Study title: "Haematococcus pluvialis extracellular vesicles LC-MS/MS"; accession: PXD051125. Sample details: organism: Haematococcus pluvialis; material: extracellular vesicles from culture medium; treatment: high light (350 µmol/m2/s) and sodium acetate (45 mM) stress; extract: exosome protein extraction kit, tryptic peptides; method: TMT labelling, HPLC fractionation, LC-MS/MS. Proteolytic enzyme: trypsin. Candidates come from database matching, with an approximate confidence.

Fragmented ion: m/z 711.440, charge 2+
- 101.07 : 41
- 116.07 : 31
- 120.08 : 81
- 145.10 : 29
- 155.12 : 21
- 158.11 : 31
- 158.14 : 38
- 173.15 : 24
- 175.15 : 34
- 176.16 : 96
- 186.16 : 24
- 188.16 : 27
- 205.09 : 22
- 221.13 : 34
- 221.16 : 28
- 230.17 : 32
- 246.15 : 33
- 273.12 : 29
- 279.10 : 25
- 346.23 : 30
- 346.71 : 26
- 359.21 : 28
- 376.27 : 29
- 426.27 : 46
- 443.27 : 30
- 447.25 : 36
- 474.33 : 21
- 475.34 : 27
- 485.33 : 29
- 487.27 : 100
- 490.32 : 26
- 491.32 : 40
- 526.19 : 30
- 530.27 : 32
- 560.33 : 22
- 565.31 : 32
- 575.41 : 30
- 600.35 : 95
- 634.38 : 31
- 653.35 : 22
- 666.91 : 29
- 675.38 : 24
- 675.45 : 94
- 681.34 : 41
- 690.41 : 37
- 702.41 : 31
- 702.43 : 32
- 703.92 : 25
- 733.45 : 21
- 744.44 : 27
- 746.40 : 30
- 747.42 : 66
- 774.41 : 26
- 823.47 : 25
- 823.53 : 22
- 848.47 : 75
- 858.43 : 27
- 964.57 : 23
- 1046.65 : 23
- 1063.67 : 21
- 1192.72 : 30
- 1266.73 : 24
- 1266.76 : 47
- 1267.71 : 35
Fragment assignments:
y1 +K[TMT6plex] 376.27
y2 +V 475.34
y4 +TV 675.45
y7 +QLF 1063.67
b1 +[TMT6plex]-E 359.21
b2 +Q 487.27
b3 +L 600.35
b4 +F 747.42
b5 +T 848.47
y7-17 1046.65
precursor-18(2+) 702.43
immonium F 120.08
tag ion 230.17
Assignment: [TMT6plex]-EQLFTVVK[TMT6plex]
Estimated probability: 0.99
Mods: a TMT 6/10/11-plex tag on the N-terminus and a TMT 6/10/11-plex tag on K8
Elemental formula: C61[13C]8H114N12[15N]2O17
Calculated monoisotopic mass: 1420.8695 Da
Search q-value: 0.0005
Measured neutral mass: 1420.865 Da
Order taken from the database: none